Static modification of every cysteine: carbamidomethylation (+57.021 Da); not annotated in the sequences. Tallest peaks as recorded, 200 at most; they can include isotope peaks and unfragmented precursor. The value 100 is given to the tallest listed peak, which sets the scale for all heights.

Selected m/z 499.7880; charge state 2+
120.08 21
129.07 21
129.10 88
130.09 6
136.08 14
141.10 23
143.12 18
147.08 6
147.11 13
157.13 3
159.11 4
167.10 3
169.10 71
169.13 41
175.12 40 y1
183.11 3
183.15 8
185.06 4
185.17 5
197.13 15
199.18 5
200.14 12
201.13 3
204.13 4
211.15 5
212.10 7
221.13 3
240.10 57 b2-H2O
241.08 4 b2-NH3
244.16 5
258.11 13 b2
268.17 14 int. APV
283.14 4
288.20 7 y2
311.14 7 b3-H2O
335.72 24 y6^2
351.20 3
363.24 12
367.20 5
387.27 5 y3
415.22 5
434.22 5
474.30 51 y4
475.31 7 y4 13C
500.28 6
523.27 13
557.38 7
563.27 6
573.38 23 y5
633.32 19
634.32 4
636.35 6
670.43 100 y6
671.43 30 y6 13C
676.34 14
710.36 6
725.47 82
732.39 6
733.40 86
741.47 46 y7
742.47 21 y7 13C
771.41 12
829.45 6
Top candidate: EQAPVSVLR
Conf.: 0.99
Molecular formula: C43H75N13O14
Theoretical neutral mass: 997.5556 Da
Error: +5.8 ppm
Cleavages seen: 7 of 8
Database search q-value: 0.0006
Order taken from the database: E1-Q2

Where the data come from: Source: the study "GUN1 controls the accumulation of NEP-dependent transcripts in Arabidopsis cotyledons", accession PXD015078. Species of origin: Arabidopsis thaliana. Sample conditions: strain: Col-0; genotype: wild type; material: seedlings (cotyledons); treatment: none (no lincomycin); time: 6 days after sowing; extract: soluble protein fraction. The digestion used trypsin. Spectra from Q Exactive.